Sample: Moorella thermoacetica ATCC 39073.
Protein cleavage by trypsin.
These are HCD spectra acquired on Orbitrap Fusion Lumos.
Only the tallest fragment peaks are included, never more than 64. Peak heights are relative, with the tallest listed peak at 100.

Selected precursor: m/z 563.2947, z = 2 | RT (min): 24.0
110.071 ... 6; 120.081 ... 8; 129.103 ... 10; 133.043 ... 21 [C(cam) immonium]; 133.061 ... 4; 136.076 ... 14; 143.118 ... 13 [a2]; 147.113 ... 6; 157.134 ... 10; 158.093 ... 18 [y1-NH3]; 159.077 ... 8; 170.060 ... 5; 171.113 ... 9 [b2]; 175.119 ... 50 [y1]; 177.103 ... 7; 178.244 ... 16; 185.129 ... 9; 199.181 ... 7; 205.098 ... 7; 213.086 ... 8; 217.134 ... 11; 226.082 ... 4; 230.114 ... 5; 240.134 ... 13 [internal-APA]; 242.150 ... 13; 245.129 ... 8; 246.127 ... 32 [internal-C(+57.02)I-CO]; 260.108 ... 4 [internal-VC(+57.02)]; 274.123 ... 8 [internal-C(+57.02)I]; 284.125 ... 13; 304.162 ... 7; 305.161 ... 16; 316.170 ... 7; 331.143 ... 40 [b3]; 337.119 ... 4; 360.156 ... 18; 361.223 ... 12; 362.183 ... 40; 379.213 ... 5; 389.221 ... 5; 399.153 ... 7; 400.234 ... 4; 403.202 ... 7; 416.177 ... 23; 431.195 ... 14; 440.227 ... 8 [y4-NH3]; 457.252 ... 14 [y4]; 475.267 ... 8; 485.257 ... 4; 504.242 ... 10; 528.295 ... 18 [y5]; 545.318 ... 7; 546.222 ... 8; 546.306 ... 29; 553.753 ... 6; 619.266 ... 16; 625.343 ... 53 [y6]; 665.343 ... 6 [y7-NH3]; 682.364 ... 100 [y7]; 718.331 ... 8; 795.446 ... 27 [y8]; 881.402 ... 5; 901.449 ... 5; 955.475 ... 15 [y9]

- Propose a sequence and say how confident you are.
  1. AVC(+57.02)IGPAPANR | firm, 99%

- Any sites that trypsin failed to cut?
  Zero.

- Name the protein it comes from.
  Biotin carboxylase (Moth_1524, Q2RIA6), residues 48 to 58; it is shared, with other genes numbering 2.

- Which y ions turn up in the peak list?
  y1, y4, y5, y6, y7, y8 and y9.

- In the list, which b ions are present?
  b2 and b3.